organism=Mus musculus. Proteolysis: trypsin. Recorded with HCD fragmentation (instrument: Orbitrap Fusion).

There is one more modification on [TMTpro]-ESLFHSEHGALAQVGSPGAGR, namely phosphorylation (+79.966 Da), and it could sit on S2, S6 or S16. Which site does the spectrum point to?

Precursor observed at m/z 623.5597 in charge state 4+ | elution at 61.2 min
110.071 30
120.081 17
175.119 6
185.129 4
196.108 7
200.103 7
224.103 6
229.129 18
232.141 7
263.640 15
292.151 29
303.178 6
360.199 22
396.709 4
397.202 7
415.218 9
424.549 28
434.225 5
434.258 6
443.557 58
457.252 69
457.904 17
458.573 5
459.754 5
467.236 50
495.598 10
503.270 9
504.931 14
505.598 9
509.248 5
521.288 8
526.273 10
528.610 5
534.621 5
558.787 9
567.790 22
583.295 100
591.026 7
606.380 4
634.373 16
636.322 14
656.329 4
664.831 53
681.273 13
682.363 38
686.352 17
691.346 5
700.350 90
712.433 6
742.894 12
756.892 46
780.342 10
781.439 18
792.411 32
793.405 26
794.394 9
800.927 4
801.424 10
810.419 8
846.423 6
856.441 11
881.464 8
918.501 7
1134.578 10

Assigned site S16: [TMTpro]-ESLFHSEHGALAQVGS[Phospho]PGAGR. Supporting ion data: b9+++ at 443.557, b9++ at 664.831 and b10++ at 700.350. Fit: S16, not S6. A modification at S16 accounts for b9+++ at 443.557, b9++ at 664.831 and b10++ at 700.350, whereas one at S2 does not.

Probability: 99%
Labelled peaks: y7-H3PO4 = 583.295, b10++ = 700.350, y5 = 457.252, b9+++ = 443.557, b9++ = 664.831, b10+++ = 467.236, b11++ = 756.892, y8-H3PO4 = 682.363, b12++ = 792.411, Imm-H = 110.071, y7-H3PO4++ = 292.151, b8+++ = 424.549, b7++ = 567.790, y4 = 360.199, b4 = 781.439, y5++ = 229.129, Imm-F = 120.081, b3 = 634.373, y6-H3PO4++ = 263.640, b11+++ = 504.931, b8++ = 636.322, y7 = 681.273, b13++ = 856.441, y8 = 780.342, b7 = 1134.578, y6-H3PO4 = 526.273, b6++ = 503.270, b7-H2O++ = 558.787, y9-H3PO4 = 810.419, y10-H3PO4 = 881.464, b2 = 521.288, int AQ = 200.103, b5 = 918.501, y2 = 232.141, y3 = 303.178, b1 = 434.258, y1 = 175.119, b10-H2O++ = 691.346, b5++ = 459.754, b12+++ = 528.610, a3 = 606.380, int AL = 185.129